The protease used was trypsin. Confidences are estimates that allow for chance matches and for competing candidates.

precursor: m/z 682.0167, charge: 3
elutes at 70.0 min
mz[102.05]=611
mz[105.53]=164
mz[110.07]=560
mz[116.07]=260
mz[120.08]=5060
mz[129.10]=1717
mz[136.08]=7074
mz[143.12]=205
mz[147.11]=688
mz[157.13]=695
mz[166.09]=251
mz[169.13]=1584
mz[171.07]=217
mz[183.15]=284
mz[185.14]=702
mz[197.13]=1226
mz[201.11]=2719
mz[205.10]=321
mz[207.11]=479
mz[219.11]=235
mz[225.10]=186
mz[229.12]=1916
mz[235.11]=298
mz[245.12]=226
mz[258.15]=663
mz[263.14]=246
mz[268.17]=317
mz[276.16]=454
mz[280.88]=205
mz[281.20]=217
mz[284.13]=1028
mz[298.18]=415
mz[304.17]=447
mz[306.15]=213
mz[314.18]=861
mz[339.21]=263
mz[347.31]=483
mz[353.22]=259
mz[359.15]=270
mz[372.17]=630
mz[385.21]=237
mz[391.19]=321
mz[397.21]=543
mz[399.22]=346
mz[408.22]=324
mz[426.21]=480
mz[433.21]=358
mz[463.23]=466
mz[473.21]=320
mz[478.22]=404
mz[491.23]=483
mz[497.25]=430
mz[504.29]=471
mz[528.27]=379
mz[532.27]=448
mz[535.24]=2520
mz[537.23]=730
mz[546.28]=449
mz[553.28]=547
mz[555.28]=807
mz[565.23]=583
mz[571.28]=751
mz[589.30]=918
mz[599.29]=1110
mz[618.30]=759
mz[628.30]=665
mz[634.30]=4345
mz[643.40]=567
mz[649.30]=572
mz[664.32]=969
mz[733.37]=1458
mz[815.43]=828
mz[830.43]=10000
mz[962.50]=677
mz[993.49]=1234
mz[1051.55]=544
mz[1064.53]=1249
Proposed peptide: VEFGVLTSFAYPVVGSDEK
Probability: 99%
Mods: none
Chemical formula: C95H142N20O30
Theoretical neutral mass: 2043.0201 Da
Cleavages seen: 13 of 18
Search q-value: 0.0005
Measured neutral mass: 2043.028 Da
Order not fixed by the main ion series: V1-E2, F3-G4, L6-F9
What each peak is: 102.05 -> E immonium, 120.08 -> F immonium, 129.10 -> y_1-H2O+, 136.08 -> Y immonium, 147.11 -> y_1+, 197.13 -> PV internal, 205.10 -> FG internal, 207.11 -> SF-CO internal, 219.11 -> FA internal, 229.12 -> b_2+, 235.11 -> SF internal, 258.15 -> y_2-H2O+, 276.16 -> y_2+, 304.17 -> FGV internal, 353.22 -> PVVG internal, 391.19 -> y_3+, 433.21 -> b_4+, 478.22 -> y_4+, 497.25 -> y_9++, 532.27 -> b_5+, 535.24 -> y_5+, 555.28 -> PVVGSD internal, 634.30 -> y_6+, 733.37 -> y_7+, 815.43 -> b_8-H2O+, 830.43 -> y_8+, 962.50 -> b_9-H2O+, 993.49 -> y_9+, 1051.55 -> b_10+, 1064.53 -> y_10+